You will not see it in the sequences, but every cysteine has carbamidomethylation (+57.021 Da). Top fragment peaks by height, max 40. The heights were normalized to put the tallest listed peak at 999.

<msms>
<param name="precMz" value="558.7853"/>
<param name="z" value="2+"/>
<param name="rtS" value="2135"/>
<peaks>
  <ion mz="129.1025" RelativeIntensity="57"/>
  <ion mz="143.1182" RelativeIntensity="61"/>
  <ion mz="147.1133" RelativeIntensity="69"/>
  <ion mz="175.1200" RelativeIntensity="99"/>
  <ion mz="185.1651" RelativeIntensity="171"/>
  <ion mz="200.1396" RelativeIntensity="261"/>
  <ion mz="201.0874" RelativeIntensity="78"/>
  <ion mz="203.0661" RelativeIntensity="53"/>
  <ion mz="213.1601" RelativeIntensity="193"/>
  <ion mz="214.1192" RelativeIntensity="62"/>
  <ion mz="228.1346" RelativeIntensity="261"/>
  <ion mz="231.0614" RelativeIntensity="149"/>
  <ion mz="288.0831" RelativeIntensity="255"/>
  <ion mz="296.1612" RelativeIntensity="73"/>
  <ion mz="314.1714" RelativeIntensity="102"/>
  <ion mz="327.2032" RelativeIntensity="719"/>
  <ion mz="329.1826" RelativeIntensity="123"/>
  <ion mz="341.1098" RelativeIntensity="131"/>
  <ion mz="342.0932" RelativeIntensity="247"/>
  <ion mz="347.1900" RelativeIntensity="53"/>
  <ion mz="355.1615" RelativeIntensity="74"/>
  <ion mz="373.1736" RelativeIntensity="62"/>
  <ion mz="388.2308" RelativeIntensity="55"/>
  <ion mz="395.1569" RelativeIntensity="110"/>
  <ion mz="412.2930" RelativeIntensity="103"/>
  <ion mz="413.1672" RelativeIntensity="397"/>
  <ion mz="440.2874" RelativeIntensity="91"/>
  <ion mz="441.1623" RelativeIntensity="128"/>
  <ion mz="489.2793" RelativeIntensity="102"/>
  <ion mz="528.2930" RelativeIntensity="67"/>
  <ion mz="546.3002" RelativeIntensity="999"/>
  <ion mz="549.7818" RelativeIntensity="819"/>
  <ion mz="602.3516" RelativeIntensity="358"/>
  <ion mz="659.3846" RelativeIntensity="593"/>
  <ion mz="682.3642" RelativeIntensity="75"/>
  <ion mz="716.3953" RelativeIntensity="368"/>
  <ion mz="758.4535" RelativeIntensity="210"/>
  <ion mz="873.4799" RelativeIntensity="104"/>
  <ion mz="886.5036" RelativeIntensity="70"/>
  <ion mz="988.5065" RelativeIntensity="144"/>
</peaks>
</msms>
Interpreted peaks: 147.11: y1+ +K, 602.35: y6+, 716.40: y7+ +N, 886.50: y9+ +GI, 231.06: b2+ +DD, 288.08: b3+ +G, 129.10: y1-H2O+, 203.07: a2+, 549.78: parent-H2O++
Candidate: DDGINPTGSLK [fairly confident]
Mods: none
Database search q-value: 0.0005
Precursor neutral mass: 1115.556 Da
Residues whose order the peaks leave open: P6-L10

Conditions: The sample comes from Moorella thermoacetica ATCC 39073. The protease here was trypsin. Acquisition details: instrument Orbitrap Fusion Lumos, fragmentation HCD.